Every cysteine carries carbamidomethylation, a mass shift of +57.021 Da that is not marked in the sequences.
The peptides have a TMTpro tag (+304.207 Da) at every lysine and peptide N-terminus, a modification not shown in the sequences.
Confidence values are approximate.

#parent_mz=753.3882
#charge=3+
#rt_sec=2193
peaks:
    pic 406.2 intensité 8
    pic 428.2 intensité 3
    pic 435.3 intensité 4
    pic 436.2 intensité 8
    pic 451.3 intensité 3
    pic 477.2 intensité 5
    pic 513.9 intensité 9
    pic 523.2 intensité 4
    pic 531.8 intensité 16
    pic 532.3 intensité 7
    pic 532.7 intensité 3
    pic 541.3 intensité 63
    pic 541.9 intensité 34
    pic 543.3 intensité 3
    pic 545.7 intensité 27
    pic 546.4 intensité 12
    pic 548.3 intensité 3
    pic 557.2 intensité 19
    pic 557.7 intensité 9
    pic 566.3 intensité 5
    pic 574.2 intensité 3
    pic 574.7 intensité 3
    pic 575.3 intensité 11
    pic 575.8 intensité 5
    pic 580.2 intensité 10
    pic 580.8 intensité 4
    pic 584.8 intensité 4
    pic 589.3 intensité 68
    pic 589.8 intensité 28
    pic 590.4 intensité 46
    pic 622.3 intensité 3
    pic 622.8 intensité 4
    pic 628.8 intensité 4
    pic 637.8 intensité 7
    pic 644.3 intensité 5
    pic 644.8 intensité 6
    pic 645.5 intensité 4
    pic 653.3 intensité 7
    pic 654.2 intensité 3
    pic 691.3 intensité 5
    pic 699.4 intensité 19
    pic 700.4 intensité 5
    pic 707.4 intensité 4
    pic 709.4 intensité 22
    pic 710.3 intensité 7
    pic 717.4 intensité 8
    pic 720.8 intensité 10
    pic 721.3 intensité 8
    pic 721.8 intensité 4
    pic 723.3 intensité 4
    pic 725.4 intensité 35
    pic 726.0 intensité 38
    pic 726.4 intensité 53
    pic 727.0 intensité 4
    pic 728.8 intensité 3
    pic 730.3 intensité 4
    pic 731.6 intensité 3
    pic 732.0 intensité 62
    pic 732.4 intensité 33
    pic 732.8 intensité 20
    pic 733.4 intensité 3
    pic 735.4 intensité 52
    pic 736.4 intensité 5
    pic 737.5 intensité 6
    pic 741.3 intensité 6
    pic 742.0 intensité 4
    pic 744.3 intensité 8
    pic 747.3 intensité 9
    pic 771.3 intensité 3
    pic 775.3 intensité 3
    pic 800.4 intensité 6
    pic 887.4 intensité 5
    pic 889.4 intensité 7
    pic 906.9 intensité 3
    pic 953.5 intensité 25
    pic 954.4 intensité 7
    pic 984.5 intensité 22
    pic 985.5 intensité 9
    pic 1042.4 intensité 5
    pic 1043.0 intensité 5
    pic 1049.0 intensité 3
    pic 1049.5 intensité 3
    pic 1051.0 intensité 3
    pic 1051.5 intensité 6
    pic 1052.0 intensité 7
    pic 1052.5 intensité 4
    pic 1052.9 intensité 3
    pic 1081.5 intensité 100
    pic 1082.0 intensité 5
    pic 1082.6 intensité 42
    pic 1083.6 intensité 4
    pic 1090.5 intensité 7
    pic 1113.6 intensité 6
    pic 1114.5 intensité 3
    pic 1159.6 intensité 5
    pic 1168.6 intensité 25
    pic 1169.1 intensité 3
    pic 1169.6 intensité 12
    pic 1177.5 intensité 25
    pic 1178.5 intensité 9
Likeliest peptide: AM[Oxidation]VSPFHSPPSTPSSPGVR, probability 99%
PTMs: oxidation on M2 | Molecular formula: C93[13C]7H157N25[15N]2O30S | Cleavages seen: 11 of 18 | From protein: CapZ-interacting protein (RCSD1, Q6JBY9) | Protein positions: 113-131 | Organism: Homo sapiens
Fragment matches:
428.2 y4
699.4 y7
800.4 y8
887.4 y9
984.5 y10
1081.5 y11
541.3 y11^2
1168.6 y12
584.8 y12^2
653.3 y13^2
523.2 b2
622.3 b3
709.4 b4
953.5 b6
1090.5 b7
545.7 b7^2
1177.5 b8
589.3 b8^2
691.3 b4-H2O
1159.6 b8-H2O
720.8 b11-H2O^2
747.3 p-H2O^3
700.4 y7+i
710.3 b4+i
954.4 b6+i
985.5 y10+i
1178.5 b8+i

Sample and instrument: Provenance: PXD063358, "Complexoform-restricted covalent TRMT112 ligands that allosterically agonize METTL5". The sample was prepared from Homo sapiens. Chemical proteomic (activity-based protein profiling) study of bicyclopyrrolidine acrylamide stereoprobes to find proteins they engage stereoselectively in human cancer cells, leading to a TRMT112 ligand that acts only in the METTL5 complex. These runs are fractions of one TMT multiplex from protein-directed ABPP in Ramos cells pretreated with non-alkyne competitors or DMSO and then with stereomatched alkyne probes. Sample details: strain: Ramos; material: cells; extract: streptavidin enrichment of probe-labelled proteins (protein-directed ABPP); method: TMT multiplex, MS3, Orbitrap; multiplexed conditions: DMSO or competitors FWG-1A, FWG-1B, FWG-2A, FWG-2B (50 µM, 3 h) followed by alkyne probes FWG-3A, FWG-3B, FWG-4A, FWG-4B (10 µM, 1 h); fraction: 09. The proteins were cleaved with trypsin. Dissociation method: CID. Fragment m/z values are accurate only to about 0.5.